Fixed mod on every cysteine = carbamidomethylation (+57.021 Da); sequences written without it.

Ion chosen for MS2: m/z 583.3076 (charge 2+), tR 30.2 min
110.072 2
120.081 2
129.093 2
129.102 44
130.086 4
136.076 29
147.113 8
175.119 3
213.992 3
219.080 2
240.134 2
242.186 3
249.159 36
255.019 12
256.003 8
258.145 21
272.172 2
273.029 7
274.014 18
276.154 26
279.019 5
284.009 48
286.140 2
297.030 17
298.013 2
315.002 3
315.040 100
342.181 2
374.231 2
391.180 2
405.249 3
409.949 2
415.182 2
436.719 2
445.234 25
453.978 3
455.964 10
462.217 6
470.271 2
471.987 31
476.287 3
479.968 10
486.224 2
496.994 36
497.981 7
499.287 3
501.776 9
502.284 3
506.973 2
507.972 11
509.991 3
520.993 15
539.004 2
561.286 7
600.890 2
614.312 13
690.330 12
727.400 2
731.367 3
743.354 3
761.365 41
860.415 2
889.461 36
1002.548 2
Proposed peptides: {"YLKAEVADEK": 0.99}
Modified residues: none
Precursor error: -1.7 ppm
Explained intensity: 44%
Taxon: Homo sapiens
Precursor neutral mass: 1164.601 Da
Order not shown by the fragments: none
Marked peaks:
110.072 2 unassigned
120.081 2 unassigned
129.093 2 unassigned
129.102 44 y1-H2O+
130.086 4 y1-NH3+
136.076 29 immonium Y
147.113 8 y1+
175.119 3 unassigned
213.992 3 unassigned
219.080 2 unassigned
240.134 2 unassigned
242.186 3 unassigned
249.159 36 a2+
255.019 12 unassigned
256.003 8 unassigned
258.145 21 y2-H2O+
272.172 2 unassigned
273.029 7 unassigned
274.014 18 unassigned
276.154 26 y2+
279.019 5 unassigned
284.009 48 unassigned
286.140 2 int VAD
297.030 17 unassigned
298.013 2 unassigned
315.002 3 unassigned
315.040 100 unassigned
342.181 2 unassigned
374.231 2 unassigned
391.180 2 y3+
405.249 3 b3+
409.949 2 unassigned
415.182 2 int EVAD
436.719 2 y8-NH3++
445.234 25 y8++
453.978 3 unassigned
455.964 10 unassigned
462.217 6 y4+
470.271 2 unassigned
471.987 31 unassigned
476.287 3 b4+
479.968 10 unassigned
486.224 2 unassigned
496.994 36 unassigned
497.981 7 unassigned
499.287 3 unassigned
501.776 9 y9++
502.284 3 unassigned
506.973 2 unassigned
507.972 11 unassigned
509.991 3 unassigned
520.993 15 unassigned
539.004 2 unassigned
561.286 7 y5+
600.890 2 unassigned
614.312 13 unassigned
690.330 12 y6+
727.400 2 unassigned
731.367 3 unassigned
743.354 3 y7-H2O+
761.365 41 y7+
860.415 2 unassigned
889.461 36 y8+
1002.548 2 y9+

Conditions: Species of origin: Homo sapiens. Method used for fragmentation: HCD.